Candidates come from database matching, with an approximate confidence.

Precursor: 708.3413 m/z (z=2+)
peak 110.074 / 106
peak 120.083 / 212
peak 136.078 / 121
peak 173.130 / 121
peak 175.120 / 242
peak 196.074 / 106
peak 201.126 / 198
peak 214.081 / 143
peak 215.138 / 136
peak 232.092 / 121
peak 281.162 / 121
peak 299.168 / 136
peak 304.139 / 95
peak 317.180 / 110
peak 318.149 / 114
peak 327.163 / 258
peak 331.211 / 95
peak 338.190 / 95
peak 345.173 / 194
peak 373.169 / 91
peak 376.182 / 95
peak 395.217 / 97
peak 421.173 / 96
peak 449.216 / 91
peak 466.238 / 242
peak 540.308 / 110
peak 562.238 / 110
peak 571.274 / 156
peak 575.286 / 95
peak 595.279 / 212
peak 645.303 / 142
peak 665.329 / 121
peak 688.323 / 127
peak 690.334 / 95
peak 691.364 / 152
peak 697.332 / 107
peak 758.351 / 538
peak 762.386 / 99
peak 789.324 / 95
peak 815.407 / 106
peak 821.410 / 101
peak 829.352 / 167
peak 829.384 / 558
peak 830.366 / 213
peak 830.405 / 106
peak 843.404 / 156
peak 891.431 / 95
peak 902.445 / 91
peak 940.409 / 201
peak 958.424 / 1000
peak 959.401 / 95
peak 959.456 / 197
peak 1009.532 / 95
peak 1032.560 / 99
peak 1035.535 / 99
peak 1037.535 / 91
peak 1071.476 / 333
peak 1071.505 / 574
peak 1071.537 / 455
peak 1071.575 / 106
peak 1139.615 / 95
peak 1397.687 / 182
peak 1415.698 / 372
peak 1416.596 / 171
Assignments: 175.120: y1 +R; 466.238: y3 +QY; 595.279: y4 +E; 758.351: y5 +Y; 829.384: y6 +A; 958.424: y7 +E; 1071.505: y8 +L; 232.092: b3 +GSS; 345.173: b4 +I; 821.410: b8; 449.216: y3-NH3; 940.409: y7-H2O; 214.081: b3-H2O; 327.163: b4-H2O; 317.180: a4; 421.173: int. YEQ; 136.078: imm. Y
Peptide call: GSSILEAYEQYR (0.99)
Modified residues: none | Explained intensity: 42% | Bond coverage: 8 of 11 | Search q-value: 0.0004 | Precursor neutral mass: 1414.668 Da | Order taken from the database: G1-S3, Q10-Y11

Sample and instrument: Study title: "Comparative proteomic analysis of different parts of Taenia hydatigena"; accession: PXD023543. Sampled organism(s): Taenia hydatigena. Proteolytic enzyme: trypsin. Measured on TripleTOF 5600.